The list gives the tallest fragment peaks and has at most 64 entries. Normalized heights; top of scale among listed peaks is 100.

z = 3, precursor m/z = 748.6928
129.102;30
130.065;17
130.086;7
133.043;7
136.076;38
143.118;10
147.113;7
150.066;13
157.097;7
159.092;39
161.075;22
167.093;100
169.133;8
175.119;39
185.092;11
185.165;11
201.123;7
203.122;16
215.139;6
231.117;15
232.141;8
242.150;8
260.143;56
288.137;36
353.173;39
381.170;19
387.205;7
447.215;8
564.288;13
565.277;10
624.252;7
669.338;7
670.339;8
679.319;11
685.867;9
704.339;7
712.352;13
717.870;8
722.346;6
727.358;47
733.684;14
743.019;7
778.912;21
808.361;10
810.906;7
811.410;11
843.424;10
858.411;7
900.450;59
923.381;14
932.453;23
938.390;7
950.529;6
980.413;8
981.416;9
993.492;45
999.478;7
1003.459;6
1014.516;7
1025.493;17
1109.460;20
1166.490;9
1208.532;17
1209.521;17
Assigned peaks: a1 at 167.093; y15-CH4SO²⁺ at 900.450; prec-CH4SO³⁺ at 727.358; y16-CH4SO²⁺ at 993.492; y1 at 175.119; a2 at 353.173; immonium W at 159.092; y15²⁺ at 932.453; y13-CH4SO²⁺ at 778.912; b2 at 381.170; y16²⁺ at 1025.493; y13²⁺ M+1 at 811.410; y12-CH4SO²⁺ at 685.867; y12²⁺ at 717.870; y13²⁺ at 810.906; prec-NH3³⁺ at 743.019; b4 at 624.252; y8-NH3 at 1014.516; b7 at 938.390
Possible peptides:
* H[+57.0215]WNEWGAFQPQM[+15.9949]QSLRR 0.25
* [+57.0215]-HWNEWGAFQPQM[+15.9949]QSLRR 0.10

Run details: Sampled organism(s): Homo sapiens. Experimental condition: material: lens fiber cells; extract: urea-insoluble fraction; lens region: cortex. The enzyme used for digestion was trypsin. Fragmentation was carried out by HCD, with Q Exactive as the instrument.